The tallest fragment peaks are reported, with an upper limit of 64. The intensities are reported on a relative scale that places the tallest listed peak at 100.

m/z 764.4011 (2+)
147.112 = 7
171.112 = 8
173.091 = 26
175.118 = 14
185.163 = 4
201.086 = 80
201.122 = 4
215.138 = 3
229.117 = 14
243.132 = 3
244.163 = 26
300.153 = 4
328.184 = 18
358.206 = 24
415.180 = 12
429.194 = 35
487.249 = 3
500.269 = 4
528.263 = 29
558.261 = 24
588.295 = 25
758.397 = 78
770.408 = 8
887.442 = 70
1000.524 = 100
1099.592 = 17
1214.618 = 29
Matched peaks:
y9: 1000.524
b2: 201.086
y7: 758.397
y8: 887.442
b4: 429.194
b5: 528.263
y11: 1214.618
y2: 244.163
a2: 173.091
y5: 588.295
y3: 358.206
internal-IDV: 328.184
y10: 1099.592
internal-ID: 229.117
internal-GL: 171.112
y1: 147.112
a5: 500.269
internal-ID-CO: 201.122
internal-LEG: 300.153
y4: 487.249
internal-EI: 243.132
internal-LT: 215.138
Suggested sequence: AEIDVLEGLTENPK
Probability correct: 0.99
Molecular formula: C66H110N16O25; Calculated mass: 1526.7828 Da; Mass error: +3.2 ppm; Explained intensity: 91%; Bonds covered: 11 of 13; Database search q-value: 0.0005; Observed mass: 1526.788 Da; Stretches of unproven order: A1-E2, G8-L9

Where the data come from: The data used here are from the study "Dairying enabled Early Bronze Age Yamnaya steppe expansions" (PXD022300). Recorded for this sample: organism: Homo sapiens; material: dental calculus (ancient). The enzyme used for digestion was trypsin. The data come from Q Exactive HF.